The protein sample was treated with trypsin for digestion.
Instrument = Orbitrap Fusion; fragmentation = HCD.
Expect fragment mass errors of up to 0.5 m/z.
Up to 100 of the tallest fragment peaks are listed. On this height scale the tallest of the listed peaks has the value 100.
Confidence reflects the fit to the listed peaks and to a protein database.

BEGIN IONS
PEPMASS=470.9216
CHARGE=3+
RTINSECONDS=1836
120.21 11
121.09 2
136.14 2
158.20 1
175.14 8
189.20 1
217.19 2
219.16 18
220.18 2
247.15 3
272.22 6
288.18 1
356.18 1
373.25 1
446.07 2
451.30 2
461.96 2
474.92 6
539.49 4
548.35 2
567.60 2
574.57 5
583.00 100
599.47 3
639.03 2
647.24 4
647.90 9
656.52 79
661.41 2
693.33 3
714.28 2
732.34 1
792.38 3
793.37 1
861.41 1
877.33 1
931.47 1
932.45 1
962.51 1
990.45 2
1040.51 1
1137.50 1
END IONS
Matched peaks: y9²⁺ 583.00, y10²⁺ 656.52, a2 219.16, Imm-F 120.21, y1 175.14, y7²⁺ 474.92, y10-H2O²⁺ 647.24, y8²⁺ 539.49, y6 792.38, b2 247.15, y5 693.33, Imm-Y 136.14, y3 451.30, y6+i 793.37
Match: VFSERVNQYLR, probability 0.99
Calculated monoisotopic mass: 1409.7415 Da